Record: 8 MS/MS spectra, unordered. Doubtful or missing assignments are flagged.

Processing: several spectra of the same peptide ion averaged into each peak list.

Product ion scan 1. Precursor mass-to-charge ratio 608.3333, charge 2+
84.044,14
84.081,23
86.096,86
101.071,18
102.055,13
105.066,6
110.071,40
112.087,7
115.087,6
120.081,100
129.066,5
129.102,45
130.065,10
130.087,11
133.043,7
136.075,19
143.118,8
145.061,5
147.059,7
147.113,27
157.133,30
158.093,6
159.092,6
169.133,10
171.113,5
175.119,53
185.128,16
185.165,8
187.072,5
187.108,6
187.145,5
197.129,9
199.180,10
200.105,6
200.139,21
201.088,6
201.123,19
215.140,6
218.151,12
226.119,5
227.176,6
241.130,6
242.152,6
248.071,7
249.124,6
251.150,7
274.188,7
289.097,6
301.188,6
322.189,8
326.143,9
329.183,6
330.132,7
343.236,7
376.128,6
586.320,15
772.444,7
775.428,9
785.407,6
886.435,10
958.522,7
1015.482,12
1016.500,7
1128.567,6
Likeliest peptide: TRGELVQWAR
Probability correct: 90%
Ion assignments:
84.044,14 E-H2O immonium
84.081,23 ?
86.096,86 L/I immonium
101.071,18 Q immonium
102.055,13 E immonium
105.066,6 ?
110.071,40 ?
112.087,7 R-NH3 immonium
115.087,6 ?
120.081,100 ?
129.066,5 ?
129.102,45 ?
130.065,10 ?
130.087,11 ?
133.043,7 ?
136.075,19 ?
143.118,8 ?
145.061,5 ?
147.059,7 ?
147.113,27 ?
157.133,30 ?
158.093,6 y(1)-NH3
159.092,6 W immonium
169.133,10 ?
171.113,5 ?
175.119,53 y(1)
185.128,16 ?
185.165,8 ?
187.072,5 ?
187.108,6 ?
187.145,5 ?
197.129,9 ?
199.180,10 ?
200.105,6 ?
200.139,21 ?
201.088,6 ?
201.123,19 ?
215.140,6 ?
218.151,12 ?
226.119,5 ?
227.176,6 ?
241.130,6 b(2)-NH3
242.152,6 ?
248.071,7 ?
249.124,6 ?
251.150,7 ?
274.188,7 ?
289.097,6 ?
301.188,6 ?
322.189,8 ?
326.143,9 ?
329.183,6 ?
330.132,7 ?
343.236,7 ?
376.128,6 ?
586.320,15 ?
772.444,7 y(6)
775.428,9 ?
785.407,6 ?
886.435,10 ?
958.522,7 y(8)
1015.482,12 ?
1016.500,7 ?
1128.567,6 ?

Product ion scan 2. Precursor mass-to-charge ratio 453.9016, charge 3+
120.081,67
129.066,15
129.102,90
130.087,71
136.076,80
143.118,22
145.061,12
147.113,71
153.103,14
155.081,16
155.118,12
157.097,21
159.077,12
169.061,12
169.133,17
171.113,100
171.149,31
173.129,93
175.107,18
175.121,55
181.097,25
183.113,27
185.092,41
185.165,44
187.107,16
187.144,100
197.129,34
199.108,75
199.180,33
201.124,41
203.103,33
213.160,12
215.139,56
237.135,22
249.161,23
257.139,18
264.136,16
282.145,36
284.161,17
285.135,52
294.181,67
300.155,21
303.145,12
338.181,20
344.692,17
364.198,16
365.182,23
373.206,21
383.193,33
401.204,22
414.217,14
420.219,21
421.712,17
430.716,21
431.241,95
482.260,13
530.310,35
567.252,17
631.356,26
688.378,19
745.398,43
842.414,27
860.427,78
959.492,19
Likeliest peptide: TPTTVN[Deamidated]GGTVHFK
Probability correct: 98%
Ion assignments:
120.081,67 F immonium
129.066,15 ?
129.102,90 y(1)-H2O
130.087,71 y(1)-NH3
136.076,80 ?
143.118,22 ?
145.061,12 ?
147.113,71 y(1)
153.103,14 ?
155.081,16 ?
155.118,12 ?
157.097,21 ?
159.077,12 internal-GT
169.061,12 ?
169.133,17 ?
171.113,100 a(2)
171.149,31 ?
173.129,93 internal-TV-CO
175.107,18 internal-TT-CO
175.121,55 ?
181.097,25 b(2)-H2O
183.113,27 internal-TV-H2O
185.092,41 internal-TT-H2O
185.165,44 ?
187.107,16 ?
187.144,100 ?
197.129,34 ?
199.108,75 b(2)
199.180,33 ?
201.124,41 internal-TV
203.103,33 internal-TT
213.160,12 ?
215.139,56 ?
237.135,22 internal-VH
249.161,23 ?
257.139,18 internal-HF-CO
264.136,16 ?
282.145,36 b(3)-H2O
284.161,17 ?
285.135,52 internal-HF
294.181,67 y(2)
300.155,21 b(3)
303.145,12 ?
338.181,20 internal-TVH
344.692,17 y(6)(2+)
364.198,16 y(7)-H2O(2+)
365.182,23 ?
373.206,21 y(7)(2+)
383.193,33 b(4)-H2O
401.204,22 b(4)
414.217,14 y(3)-NH3
420.219,21 y(12)(3+)
421.712,17 y(8)-H2O(2+)
430.716,21 y(8)(2+)
431.241,95 y(3)
482.260,13 b(5)-H2O
530.310,35 y(4)
567.252,17 ?
631.356,26 y(5)
688.378,19 y(6)
745.398,43 y(7)
842.414,27 y(8)-H2O
860.427,78 y(8)
959.492,19 y(9)

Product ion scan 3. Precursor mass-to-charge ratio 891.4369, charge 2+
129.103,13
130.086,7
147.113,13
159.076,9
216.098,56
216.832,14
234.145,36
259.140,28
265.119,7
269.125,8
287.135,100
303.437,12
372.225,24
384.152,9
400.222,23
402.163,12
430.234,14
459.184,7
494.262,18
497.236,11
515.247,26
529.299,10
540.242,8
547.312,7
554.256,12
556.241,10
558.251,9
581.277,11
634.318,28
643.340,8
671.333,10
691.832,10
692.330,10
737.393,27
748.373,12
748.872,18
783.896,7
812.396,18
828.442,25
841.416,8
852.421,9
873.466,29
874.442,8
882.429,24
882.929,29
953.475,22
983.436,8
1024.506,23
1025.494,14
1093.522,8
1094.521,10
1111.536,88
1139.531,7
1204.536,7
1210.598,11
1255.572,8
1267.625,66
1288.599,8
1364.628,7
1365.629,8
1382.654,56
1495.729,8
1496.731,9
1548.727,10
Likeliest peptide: TGGAIDGVSATDRSPYSK
Probability correct: 99%
Ion assignments:
129.103,13 y(1)-H2O
130.086,7 y(1)-NH3
147.113,13 y(1)
159.076,9 b(2)
216.098,56 b(3)
216.832,14 ?
234.145,36 y(2)
259.140,28 a(4)
265.119,7 ?
269.125,8 b(4)-H2O
287.135,100 b(4)
303.437,12 ?
372.225,24 a(5)
384.152,9 ?
400.222,23 b(5)
402.163,12 ?
430.234,14 ?
459.184,7 ?
494.262,18 y(4)
497.236,11 b(6)-H2O
515.247,26 b(6)
529.299,10 ?
540.242,8 ?
547.312,7 ?
554.256,12 b(7)-H2O
556.241,10 ?
558.251,9 ?
581.277,11 ?
634.318,28 y(12)(2+)
643.340,8 a(8)
671.333,10 b(8)
691.832,10 y(13)(2+)
692.330,10 y(13)(2+) 13C
737.393,27 y(6)
748.373,12 y(14)(2+)
748.872,18 y(14)(2+) 13C
783.896,7 y(15)(2+)
812.396,18 y(16)(2+)
828.442,25 ?
841.416,8 ?
852.421,9 y(7)
873.466,29 ?
874.442,8 ?
882.429,24 precursor-H2O(2+)
882.929,29 precursor-NH3(2+)
953.475,22 y(8)
983.436,8 ?
1024.506,23 y(9)
1025.494,14 y(9) 13C
1093.522,8 y(10)-H2O
1094.521,10 y(10)-NH3
1111.536,88 y(10)
1139.531,7 ?
1204.536,7 ?
1210.598,11 y(11)
1255.572,8 ?
1267.625,66 y(12)
1288.599,8 b(14)
1364.628,7 y(13)-H2O
1365.629,8 y(13)-NH3
1382.654,56 y(13)
1495.729,8 y(14)
1496.731,9 y(14) 13C
1548.727,10 b(16)

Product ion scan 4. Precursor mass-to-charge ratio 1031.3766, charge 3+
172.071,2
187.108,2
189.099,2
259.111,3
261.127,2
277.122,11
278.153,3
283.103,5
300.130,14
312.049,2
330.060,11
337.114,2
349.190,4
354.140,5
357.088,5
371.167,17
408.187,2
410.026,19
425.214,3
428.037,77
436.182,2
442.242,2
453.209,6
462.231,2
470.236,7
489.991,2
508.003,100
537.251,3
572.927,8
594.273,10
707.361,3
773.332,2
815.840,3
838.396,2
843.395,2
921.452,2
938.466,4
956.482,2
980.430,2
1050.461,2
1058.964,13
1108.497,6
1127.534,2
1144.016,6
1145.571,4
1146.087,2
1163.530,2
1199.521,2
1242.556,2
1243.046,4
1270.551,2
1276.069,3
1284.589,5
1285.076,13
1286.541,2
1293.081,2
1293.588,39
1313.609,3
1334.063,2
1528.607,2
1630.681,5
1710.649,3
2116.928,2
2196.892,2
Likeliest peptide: TDADAADLITS[Phospho]DC[Carbamidomethyl]DPHDS[Phospho]EFIT[Phospho]GERT
Probability correct: 15%
Lower-ranked matches: TDADAADLIT[Phospho]SDC[Carbamidomethyl]DPHDS[Phospho]EFIT[Phospho]GERT - 10%; TDADAADLIT[Phospho]S[Phospho]DC[Carbamidomethyl]DPHDS[Phospho]EFITGERT - 5%; TDADAADLIT[Phospho]S[Phospho]DC[Carbamidomethyl]DPHDSEFIT[Phospho]GERT - 5%; anything else - 65%
The peaks do not settle the modification site.
Ion assignments, taking the likeliest candidate:
172.071,2 ?
187.108,2 ?
189.099,2 ?
259.111,3 ?
261.127,2 ?
277.122,11 ?
278.153,3 ?
283.103,5 ?
300.130,14 ?
312.049,2 ?
330.060,11 ?
337.114,2 ?
349.190,4 ?
354.140,5 ?
357.088,5 ?
371.167,17 ?
408.187,2 ?
410.026,19 ?
425.214,3 ?
428.037,77 ?
436.182,2 ?
442.242,2 ?
453.209,6 ?
462.231,2 y(4)
470.236,7 ?
489.991,2 ?
508.003,100 ?
537.251,3 ?
572.927,8 ?
594.273,10 ?
707.361,3 ?
773.332,2 b(8)
815.840,3 ?
838.396,2 ?
843.395,2 ?
921.452,2 ?
938.466,4 ?
956.482,2 ?
980.430,2 ?
1050.461,2 ?
1058.964,13 ?
1108.497,6 ?
1127.534,2 ?
1144.016,6 ?
1145.571,4 ?
1146.087,2 ?
1163.530,2 ?
1199.521,2 ?
1242.556,2 ?
1243.046,4 ?
1270.551,2 ?
1276.069,3 ?
1284.589,5 ?
1285.076,13 ?
1286.541,2 ?
1293.081,2 ?
1293.588,39 ?
1313.609,3 ?
1334.063,2 ?
1528.607,2 ?
1630.681,5 ?
1710.649,3 ?
2116.928,2 ?
2196.892,2 ?

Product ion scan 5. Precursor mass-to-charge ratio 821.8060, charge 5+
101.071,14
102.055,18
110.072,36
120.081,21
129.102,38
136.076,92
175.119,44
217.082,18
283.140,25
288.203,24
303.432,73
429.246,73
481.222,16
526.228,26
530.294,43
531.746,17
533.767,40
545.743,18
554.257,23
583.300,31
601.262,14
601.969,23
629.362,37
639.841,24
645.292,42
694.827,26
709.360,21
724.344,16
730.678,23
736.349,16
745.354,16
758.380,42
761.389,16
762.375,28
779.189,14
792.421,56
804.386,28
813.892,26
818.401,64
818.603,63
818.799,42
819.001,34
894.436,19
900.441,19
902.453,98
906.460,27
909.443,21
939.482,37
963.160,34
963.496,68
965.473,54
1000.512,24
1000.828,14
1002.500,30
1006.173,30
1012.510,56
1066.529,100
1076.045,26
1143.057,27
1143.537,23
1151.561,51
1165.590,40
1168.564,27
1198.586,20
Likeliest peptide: TDTHDKQYTQAVTLQSHFSLPANNELVTGAQYKQDR
Probability correct: 99%
Ion assignments:
101.071,14 Q immonium
102.055,18 E immonium
110.072,36 H immonium
120.081,21 F immonium
129.102,38 ?
136.076,92 Y immonium
175.119,44 y(1)
217.082,18 b(2)
283.140,25 internal-PAN
288.203,24 ?
303.432,73 ?
429.246,73 ?
481.222,16 ?
526.228,26 internal-PANNE
530.294,43 ?
531.746,17 ?
533.767,40 y(9)(2+)
545.743,18 b(9)(2+)
554.257,23 ?
583.300,31 y(10)(2+)
601.262,14 b(10)-NH3(2+)
601.969,23 y(16)(3+)
629.362,37 ?
639.841,24 y(11)(2+)
645.292,42 b(11)(2+)
694.827,26 b(12)(2+)
709.360,21 y(5)
724.344,16 ?
730.678,23 ?
736.349,16 b(13)-H2O(2+)
745.354,16 b(13)(2+)
758.380,42 y(33)(5+)
761.389,16 y(13)(2+)
762.375,28 ?
779.189,14 ?
792.421,56 ?
804.386,28 ?
813.892,26 ?
818.401,64 y(14)(2+)
818.603,63 ?
818.799,42 ?
819.001,34 ?
894.436,19 ?
900.441,19 b(16)-H2O(2+)
902.453,98 y(16)(2+)
906.460,27 y(24)(3+)
909.443,21 b(16)(2+)
939.482,37 y(25)(3+)
963.160,34 y(26)(3+)
963.496,68 y(26)(3+) 13C
965.473,54 y(8)
1000.512,24 ?
1000.828,14 ?
1002.500,30 y(18)(2+)
1006.173,30 ?
1012.510,56 ?
1066.529,100 y(9)
1076.045,26 y(19)(2+)
1143.057,27 b(20)-NH3(2+)
1143.537,23 ?
1151.561,51 b(20)(2+)
1165.590,40 y(10)
1168.564,27 ?
1198.586,20 ?

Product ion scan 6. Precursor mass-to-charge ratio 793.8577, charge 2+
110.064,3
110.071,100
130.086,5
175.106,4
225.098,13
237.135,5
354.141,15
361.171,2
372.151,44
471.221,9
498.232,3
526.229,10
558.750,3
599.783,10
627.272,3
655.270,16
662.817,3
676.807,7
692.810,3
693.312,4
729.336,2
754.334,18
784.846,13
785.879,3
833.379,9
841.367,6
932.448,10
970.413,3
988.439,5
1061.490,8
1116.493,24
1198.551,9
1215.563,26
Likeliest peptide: TTGEHEVSFQVHSE
Probability correct: 99%
Ion assignments:
110.064,3 ?
110.071,100 H immonium
130.086,5 ?
175.106,4 a(2)
225.098,13 internal-HS
237.135,5 internal-VH
354.141,15 y(3)-H2O
361.171,2 ?
372.151,44 y(3)
471.221,9 y(4)
498.232,3 a(5)
526.229,10 b(5)
558.750,3 b(10)(2+)
599.783,10 y(10)(2+)
627.272,3 a(6)
655.270,16 b(6)
662.817,3 ?
676.807,7 b(12)(2+)
692.810,3 y(12)(2+)
693.312,4 y(12)(2+) 13C
729.336,2 ?
754.334,18 b(7)
784.846,13 precursor-H2O(2+)
785.879,3 ?
833.379,9 y(7)
841.367,6 b(8)
932.448,10 y(8)
970.413,3 ?
988.439,5 b(9)
1061.490,8 y(9)
1116.493,24 b(10)
1198.551,9 y(10)
1215.563,26 b(11)

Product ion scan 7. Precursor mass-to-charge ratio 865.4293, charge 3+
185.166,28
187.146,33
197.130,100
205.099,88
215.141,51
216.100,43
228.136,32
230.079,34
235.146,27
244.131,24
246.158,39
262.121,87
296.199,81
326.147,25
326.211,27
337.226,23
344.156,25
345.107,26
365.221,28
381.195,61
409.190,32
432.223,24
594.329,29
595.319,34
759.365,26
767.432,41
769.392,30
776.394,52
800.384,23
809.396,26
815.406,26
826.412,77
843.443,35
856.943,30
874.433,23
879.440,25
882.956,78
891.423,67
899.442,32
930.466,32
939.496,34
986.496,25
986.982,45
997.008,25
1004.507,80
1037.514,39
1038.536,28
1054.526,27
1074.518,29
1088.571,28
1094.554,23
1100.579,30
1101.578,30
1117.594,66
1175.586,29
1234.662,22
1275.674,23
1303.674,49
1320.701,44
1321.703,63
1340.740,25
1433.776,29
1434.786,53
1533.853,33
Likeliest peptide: TKAAN[Deamidated]DDLLNSFWLLDSEKGEAR
Probability correct: 99%
Ion assignments:
185.166,28 ?
187.146,33 ?
197.130,100 ?
205.099,88 ?
215.141,51 ?
216.100,43 ?
228.136,32 ?
230.079,34 ?
235.146,27 ?
244.131,24 b(5)(2+)
246.158,39 y(2)
262.121,87 ?
296.199,81 ?
326.147,25 ?
326.211,27 ?
337.226,23 ?
344.156,25 ?
345.107,26 ?
365.221,28 ?
381.195,61 ?
409.190,32 ?
432.223,24 y(4)
594.329,29 ?
595.319,34 ?
759.365,26 y(7)-NH3
767.432,41 ?
769.392,30 y(13)(2+)
776.394,52 y(7)
800.384,23 ?
809.396,26 ?
815.406,26 ?
826.412,77 y(14)(2+)
843.443,35 b(15)-H2O(2+)
856.943,30 ?
874.433,23 ?
879.440,25 ?
882.956,78 y(15)(2+)
891.423,67 y(8)
899.442,32 ?
930.466,32 ?
939.496,34 y(16)(2+)
986.496,25 y(9)-H2O
986.982,45 ?
997.008,25 y(17)(2+)
1004.507,80 y(9)
1037.514,39 ?
1038.536,28 ?
1054.526,27 y(18)(2+)
1074.518,29 ?
1088.571,28 ?
1094.554,23 ?
1100.579,30 ?
1101.578,30 ?
1117.594,66 y(10)
1175.586,29 ?
1234.662,22 ?
1275.674,23 ?
1303.674,49 y(11)
1320.701,44 ?
1321.703,63 ?
1340.740,25 ?
1433.776,29 ?
1434.786,53 ?
1533.853,33 ?

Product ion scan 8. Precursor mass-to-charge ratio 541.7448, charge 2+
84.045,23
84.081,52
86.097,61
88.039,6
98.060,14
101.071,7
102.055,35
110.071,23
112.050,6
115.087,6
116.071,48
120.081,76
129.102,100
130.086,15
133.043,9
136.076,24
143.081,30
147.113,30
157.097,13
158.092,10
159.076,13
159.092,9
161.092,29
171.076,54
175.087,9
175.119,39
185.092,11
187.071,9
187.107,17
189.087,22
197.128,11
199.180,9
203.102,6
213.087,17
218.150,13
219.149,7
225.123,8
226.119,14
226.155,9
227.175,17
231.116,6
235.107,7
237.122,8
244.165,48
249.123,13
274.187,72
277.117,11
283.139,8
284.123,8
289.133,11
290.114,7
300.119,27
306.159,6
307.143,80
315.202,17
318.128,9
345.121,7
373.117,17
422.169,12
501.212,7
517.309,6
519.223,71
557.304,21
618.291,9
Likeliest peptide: STEFVPDC[Carbamidomethyl]K
Probability correct: 99%
Ion assignments:
84.045,23 E-H2O immonium
84.081,52 K-NH3 immonium
86.097,61 ?
88.039,6 D immonium
98.060,14 ?
101.071,7 ?
102.055,35 E immonium
110.071,23 ?
112.050,6 ?
115.087,6 ?
116.071,48 ?
120.081,76 F immonium
129.102,100 y(1)-H2O
130.086,15 y(1)-NH3
133.043,9 C(cam) immonium
136.076,24 ?
143.081,30 ?
147.113,30 y(1)
157.097,13 ?
158.092,10 ?
159.076,13 ?
159.092,9 ?
161.092,29 a(2)
171.076,54 b(2)-H2O
175.087,9 ?
175.119,39 ?
185.092,11 ?
187.071,9 ?
187.107,17 ?
189.087,22 b(2)
197.128,11 ?
199.180,9 ?
203.102,6 ?
213.087,17 ?
218.150,13 ?
219.149,7 ?
225.123,8 ?
226.119,14 ?
226.155,9 ?
227.175,17 ?
231.116,6 ?
235.107,7 ?
237.122,8 ?
244.165,48 ?
249.123,13 ?
274.187,72 ?
277.117,11 ?
283.139,8 ?
284.123,8 ?
289.133,11 y(2)-H2O
290.114,7 y(2)-NH3
300.119,27 b(3)-H2O
306.159,6 ?
307.143,80 y(2)
315.202,17 ?
318.128,9 b(3)
345.121,7 ?
373.117,17 internal-PDC[Carbamidomethyl]
422.169,12 y(3)
501.212,7 y(4)-H2O
517.309,6 ?
519.223,71 y(4)
557.304,21 ?
618.291,9 y(5)

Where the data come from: Sample: Escherichia coli. Fragmented by HCD.